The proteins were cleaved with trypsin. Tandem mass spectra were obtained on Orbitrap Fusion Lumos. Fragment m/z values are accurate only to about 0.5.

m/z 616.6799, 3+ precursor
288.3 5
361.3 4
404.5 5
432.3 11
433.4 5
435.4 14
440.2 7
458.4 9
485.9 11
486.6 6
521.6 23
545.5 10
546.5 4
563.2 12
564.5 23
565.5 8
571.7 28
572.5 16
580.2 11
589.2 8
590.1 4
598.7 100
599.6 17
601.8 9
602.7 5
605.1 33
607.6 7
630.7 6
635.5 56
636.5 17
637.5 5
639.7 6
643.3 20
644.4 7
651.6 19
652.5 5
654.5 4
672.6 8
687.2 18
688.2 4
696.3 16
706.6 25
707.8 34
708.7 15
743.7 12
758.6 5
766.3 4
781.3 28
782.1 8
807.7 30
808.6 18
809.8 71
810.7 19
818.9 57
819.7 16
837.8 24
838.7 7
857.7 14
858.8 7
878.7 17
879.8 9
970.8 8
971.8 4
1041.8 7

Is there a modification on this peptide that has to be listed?
None.

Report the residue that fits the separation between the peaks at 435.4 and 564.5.
Here the gap is 129.1, a match for glutamate (E) with its residue mass of 129.0.

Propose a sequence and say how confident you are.
1) VISSAITGGAIATAAEFLR - 99%

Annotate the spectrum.
b14-H2O++ 598.7
y17-H2O++ 809.8
y17++ 818.9
y5 635.5
b16++ 707.8
y7 807.7
b17++ 781.3
y6 706.6
b18++ 837.8
b12++ 521.6
y4 564.5
b15++ 643.3
y14-H2O++ 687.2
y7 iso1 808.6
y8 878.7
y5 iso1 636.5
y14++ 696.3
b10 857.7
y3 435.4
b13-H2O++ 563.2
b11++ 485.9
b5 458.4
y8 iso1 879.8
y12++ 589.2
b11 970.8
b7 672.6
y4 iso1 565.5
b14++ 607.6
b10 iso1 858.8
b12 1041.8
y13++ 639.7
y7++ 404.5
y2 288.3
b11 iso1 971.8
b7-H2O 654.5